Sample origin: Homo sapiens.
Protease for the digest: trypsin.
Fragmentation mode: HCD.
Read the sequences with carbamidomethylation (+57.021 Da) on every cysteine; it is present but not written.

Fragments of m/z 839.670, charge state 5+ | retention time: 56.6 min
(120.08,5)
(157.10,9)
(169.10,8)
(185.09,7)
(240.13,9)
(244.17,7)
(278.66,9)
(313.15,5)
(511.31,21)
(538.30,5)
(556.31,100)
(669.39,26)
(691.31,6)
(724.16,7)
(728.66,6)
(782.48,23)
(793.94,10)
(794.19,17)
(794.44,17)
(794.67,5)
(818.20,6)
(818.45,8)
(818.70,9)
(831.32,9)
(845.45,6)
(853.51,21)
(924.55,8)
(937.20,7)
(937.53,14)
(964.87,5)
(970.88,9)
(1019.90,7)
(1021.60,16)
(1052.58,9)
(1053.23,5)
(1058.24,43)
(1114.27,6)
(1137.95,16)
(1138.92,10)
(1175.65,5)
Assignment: SPPNASHPPKFKVKSSPLIEKLQANLTFDPAALLPGASPK at M+1
Match confidence: fairly high
Alternative assignments: -
Calculated mass: 4192.3048 Da | Explained intensity: 75% | Bonds covered: 12 of 39 | Source protein: CapZ-interacting protein (RCSD1, Q6JBY9) | Location: 68-107 | Species: Homo sapiens | Observed mass: 4193.314 Da (M+1 peak)
Labelled peaks: 244.17 y2 | 556.31 y6 | 278.66 y6^2 | 669.39 y7 | 782.48 y8 | 853.51 y9 | 924.55 y10 | 1021.60 y11 | 511.31 y11^2 | 185.09 b2 | 845.45 b16^2 | 937.20 b26^3 | 970.88 b27^3 | 1019.90 b28^3 | 1058.24 b29^3 | 1114.27 b31^3 | 1137.95 b32^3 | 1175.65 b33^3 | 538.30 y6-18 | 157.10 a2 | 169.10 internal PA | 240.13 internal PAA | 313.15 internal PGAS | 120.08 imm. F | 937.53 b26^3 M+1